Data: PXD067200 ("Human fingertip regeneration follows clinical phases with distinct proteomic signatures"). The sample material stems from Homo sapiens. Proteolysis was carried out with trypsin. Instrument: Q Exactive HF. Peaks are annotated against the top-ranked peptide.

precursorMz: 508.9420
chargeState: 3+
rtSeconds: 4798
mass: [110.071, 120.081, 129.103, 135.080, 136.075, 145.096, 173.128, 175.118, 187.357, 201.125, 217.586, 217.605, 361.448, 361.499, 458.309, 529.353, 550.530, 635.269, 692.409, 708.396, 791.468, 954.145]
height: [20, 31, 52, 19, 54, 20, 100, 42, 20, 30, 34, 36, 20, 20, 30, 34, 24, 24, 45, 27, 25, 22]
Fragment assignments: 136.075 imm. Y | 173.128 a2 | 175.118 y1 | 201.125 b2 | 458.309 y3 | 529.353 y4 | 635.269 b6 | 692.409 y5 | 791.468 y6
Interpretation: TVTAM[Oxidation]DVVYALK[Acetyl]R
Probability: 90%
Elemental formula: C67H113N17O21S | Monoisotopic mass: 1523.8018 Da | Intensity explained: 53% | Bonds covered: 7 of 12 | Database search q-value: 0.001 | From protein: Histone H4 (H4C1, P62805) | Position in protein: 81-93 | Measured neutral mass: 1523.804 Da | Residues the ladder does not order: T1-V2, T3-D6, L11-K12